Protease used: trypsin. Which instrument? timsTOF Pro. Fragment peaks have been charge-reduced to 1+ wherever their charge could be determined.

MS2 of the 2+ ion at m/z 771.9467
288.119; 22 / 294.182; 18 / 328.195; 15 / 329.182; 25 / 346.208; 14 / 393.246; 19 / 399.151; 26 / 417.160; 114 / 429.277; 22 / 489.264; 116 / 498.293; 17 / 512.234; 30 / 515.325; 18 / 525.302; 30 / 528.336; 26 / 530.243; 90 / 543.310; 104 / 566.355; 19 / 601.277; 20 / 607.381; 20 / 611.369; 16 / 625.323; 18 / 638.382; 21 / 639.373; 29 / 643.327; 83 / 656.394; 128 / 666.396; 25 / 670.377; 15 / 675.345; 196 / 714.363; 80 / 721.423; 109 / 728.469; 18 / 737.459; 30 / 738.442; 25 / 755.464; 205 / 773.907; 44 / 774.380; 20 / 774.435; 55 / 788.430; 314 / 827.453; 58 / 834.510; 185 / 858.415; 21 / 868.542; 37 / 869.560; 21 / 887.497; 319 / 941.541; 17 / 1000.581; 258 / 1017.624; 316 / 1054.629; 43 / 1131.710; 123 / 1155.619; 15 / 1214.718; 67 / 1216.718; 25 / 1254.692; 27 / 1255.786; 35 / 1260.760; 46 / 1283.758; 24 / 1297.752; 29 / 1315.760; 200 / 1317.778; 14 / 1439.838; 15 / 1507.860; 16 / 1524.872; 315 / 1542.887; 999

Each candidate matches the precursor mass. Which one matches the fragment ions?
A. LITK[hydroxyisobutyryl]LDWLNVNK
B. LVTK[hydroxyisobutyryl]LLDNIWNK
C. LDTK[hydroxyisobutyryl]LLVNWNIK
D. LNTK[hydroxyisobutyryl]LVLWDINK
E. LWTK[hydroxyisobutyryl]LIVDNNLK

Answer: D

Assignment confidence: 0.90
Annotated peaks:
ion	m/z
y4	489.26
y5	675.35
y6	788.43
y7	887.50
y8	1000.58
y9	1214.72
y10	1315.76
b3	329.18
b4	543.31
b5	656.39
b6	755.46
b7	868.54
b8	1054.63
y10-H2O	1297.75
b4-H2O	525.30
b5-H2O	638.38
b5-NH3	639.37
b6-H2O	737.46
b6-NH3	738.44
p	1542.89
internal-TK[hydroxyisobutyryl]LV	528.34